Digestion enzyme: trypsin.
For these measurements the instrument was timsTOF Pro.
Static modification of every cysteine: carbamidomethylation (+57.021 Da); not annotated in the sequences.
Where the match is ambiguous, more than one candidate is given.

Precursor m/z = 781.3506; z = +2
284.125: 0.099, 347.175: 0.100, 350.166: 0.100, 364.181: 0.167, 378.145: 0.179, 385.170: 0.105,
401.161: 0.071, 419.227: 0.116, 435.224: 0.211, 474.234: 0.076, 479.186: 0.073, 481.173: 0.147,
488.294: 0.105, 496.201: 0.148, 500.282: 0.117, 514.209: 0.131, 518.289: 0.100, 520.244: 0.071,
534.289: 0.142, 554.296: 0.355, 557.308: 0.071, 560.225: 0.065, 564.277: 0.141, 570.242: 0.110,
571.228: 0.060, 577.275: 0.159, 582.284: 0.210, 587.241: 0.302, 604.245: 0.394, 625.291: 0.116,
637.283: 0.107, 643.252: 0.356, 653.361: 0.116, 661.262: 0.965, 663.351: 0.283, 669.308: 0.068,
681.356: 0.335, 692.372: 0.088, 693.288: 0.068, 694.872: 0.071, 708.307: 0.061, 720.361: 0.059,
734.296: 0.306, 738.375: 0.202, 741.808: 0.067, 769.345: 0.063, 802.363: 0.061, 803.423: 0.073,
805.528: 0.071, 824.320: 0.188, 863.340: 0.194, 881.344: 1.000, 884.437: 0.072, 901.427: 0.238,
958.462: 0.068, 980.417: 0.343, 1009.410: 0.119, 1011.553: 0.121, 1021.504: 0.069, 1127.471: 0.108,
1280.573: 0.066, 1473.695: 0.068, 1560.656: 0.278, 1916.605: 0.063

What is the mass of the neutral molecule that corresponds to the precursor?
In daltons, 1560.687, from (m/z − 1.00728) × 2.

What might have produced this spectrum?
1) YSLAFVGYGPETEE (prob. 0.99)

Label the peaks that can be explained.
378.145 -> y3 +TEE, 604.245 -> y5 +PE, 661.262 -> y6 +G, 824.320 -> y7 +Y, 881.344 -> y8 +G, 980.417 -> y9 +V, 1127.471 -> y10 +F, 364.181 -> b3 +YSL, 435.224 -> b4 +A, 582.284 -> b5 +F, 681.356 -> b6 +V, 738.375 -> b7 +G, 901.427 -> b8 +Y, 958.462 -> b9 +G, 643.252 -> y6-H2O, 863.340 -> y8-H2O, 564.277 -> b5-H2O, 663.351 -> b6-H2O, 720.361 -> b7-H2O, 554.296 -> a5, 653.361 -> a6, 385.170 -> internal GPET, 419.227 -> internal SLAF

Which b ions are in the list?
b3, b4, b5, b6, b7, b8 and b9.

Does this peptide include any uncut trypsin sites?
None were missed.

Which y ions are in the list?
y3, y5, y6, y7, y8, y9 and y10.